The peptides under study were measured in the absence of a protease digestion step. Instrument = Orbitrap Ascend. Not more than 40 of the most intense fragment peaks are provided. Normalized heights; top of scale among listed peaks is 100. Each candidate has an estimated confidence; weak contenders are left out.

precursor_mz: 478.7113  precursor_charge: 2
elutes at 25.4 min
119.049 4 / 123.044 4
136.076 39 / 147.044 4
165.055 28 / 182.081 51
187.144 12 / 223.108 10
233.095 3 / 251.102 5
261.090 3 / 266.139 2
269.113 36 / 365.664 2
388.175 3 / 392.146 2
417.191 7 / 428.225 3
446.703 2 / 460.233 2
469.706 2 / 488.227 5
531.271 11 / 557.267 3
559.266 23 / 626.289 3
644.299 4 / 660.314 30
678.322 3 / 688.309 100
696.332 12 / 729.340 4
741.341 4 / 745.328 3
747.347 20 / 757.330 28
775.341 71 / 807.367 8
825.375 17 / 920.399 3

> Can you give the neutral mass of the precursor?
Computed: 955.408 Da. Method: (m/z − 1.00728) × 2.

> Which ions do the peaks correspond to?
136.08: Imm-Y
182.08: y1
233.10: a2
251.10: y2-18
261.09: b2
269.11: y2
388.18: b7^2+
417.19: b3
428.23: int ERAA
460.23: a4
469.71: prec-18^2+
488.23: b4
531.27: a5
559.27: b5
660.31: a6
678.32: y6-18
688.31: b6
696.33: y6
747.35: a7
757.33: b7-18
775.34: b7
807.37: y7-18
825.38: y7

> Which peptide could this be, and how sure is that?
MERAAESY, almost certain

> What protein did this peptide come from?
General transcription factor 3C polypeptide 3 (GTF3C3, Q9Y5Q9), residues 472 to 479.

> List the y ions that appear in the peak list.
y1, y2, y6 and y7.

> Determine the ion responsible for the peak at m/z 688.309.
The m/z 688.309 peak is b6, meaning the first 6 residues (MERAAE), charge 1+.